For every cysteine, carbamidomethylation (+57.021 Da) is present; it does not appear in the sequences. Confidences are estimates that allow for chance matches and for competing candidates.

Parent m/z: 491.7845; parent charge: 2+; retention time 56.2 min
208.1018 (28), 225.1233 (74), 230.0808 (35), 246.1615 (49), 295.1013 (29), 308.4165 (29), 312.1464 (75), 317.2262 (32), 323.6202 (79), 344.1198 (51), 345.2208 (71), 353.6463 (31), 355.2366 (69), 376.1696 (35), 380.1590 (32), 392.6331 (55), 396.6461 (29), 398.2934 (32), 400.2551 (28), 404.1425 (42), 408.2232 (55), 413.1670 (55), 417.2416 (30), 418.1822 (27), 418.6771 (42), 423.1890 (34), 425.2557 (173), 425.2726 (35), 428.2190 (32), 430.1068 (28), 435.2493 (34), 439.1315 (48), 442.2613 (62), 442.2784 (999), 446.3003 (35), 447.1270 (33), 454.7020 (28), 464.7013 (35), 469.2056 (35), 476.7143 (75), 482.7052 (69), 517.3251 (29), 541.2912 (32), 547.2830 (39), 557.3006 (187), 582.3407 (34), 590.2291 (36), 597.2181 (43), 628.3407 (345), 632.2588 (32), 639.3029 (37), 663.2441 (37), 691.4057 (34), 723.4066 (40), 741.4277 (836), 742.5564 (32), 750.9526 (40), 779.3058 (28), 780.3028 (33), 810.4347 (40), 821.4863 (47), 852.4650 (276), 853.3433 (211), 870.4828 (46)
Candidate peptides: {"IQLADPVAR": "99%"}
Mods: none
Monoisotopic mass: 981.5607 Da
Precursor mass error: -6.4 ppm
Matched intensity: 58%
Cleavages seen: 6 of 8
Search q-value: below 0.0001
Source protein: DNA-directed RNA polymerases I, II, and III subunit RPABC1 (rpb5, Q09191)
Organism: Schizosaccharomyces pombe
Peak annotations:
225.1233: b2-NH3
345.2208: y3
355.2366: b3
425.2557: y4-NH3
435.2493: y8++
442.2784: y4
541.2912: b5
557.3006: y5
628.3407: y6
723.4066: y7-H2O
741.4277: y7
852.4650: y8-NH3

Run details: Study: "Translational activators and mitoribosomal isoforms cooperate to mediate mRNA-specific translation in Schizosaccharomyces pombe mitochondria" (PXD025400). The material is from Schizosaccharomyces pombe 927. The digestion used trypsin. The mass spectrometer used for acquisition was timsTOF Pro.